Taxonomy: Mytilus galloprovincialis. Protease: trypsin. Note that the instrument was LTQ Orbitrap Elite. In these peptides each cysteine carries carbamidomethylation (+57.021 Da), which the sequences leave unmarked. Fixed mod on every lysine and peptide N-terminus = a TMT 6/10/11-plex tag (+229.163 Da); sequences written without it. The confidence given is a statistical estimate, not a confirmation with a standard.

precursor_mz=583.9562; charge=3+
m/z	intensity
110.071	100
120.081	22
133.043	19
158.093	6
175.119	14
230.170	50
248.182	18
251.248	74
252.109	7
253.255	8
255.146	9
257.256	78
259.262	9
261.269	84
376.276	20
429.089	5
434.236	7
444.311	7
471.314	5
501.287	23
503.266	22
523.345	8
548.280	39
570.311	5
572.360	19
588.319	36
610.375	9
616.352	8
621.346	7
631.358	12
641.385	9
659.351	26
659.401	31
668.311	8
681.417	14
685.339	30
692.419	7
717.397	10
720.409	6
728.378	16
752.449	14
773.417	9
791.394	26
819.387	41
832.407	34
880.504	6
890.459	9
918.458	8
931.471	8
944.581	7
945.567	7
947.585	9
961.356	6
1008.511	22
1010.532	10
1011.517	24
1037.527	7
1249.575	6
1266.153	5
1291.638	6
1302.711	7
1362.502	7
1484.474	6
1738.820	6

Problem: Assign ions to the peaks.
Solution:
- 110.071: Imm-H
- 120.081: Imm-F
- 133.043: Imm-C(cam)
- 158.093: y1-NH3
- 175.119: y1
- 230.170: intact tag
- 434.236: y4
- 501.287: b3
- 548.280: y5
- 570.311: b4-H2O
- 588.319: b4
- 631.358: a5
- 659.351: b5
- 668.311: y6-NH3
- 685.339: y6
- 791.394: a6
- 819.387: b6
- 832.407: y7
- 890.459: a7
- 918.458: b7
- 931.471: y8
- 1249.575: y11

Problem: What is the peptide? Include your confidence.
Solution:
  GVDSACVFHNASTR | firm, 99%
Probable second peptide in the scan: IQTSHAQAASFK (3+), giving y1 376.276, b2 471.314, y2 523.345, b3 572.360, y3 610.375, y4 681.417, y5 752.449, y6 880.504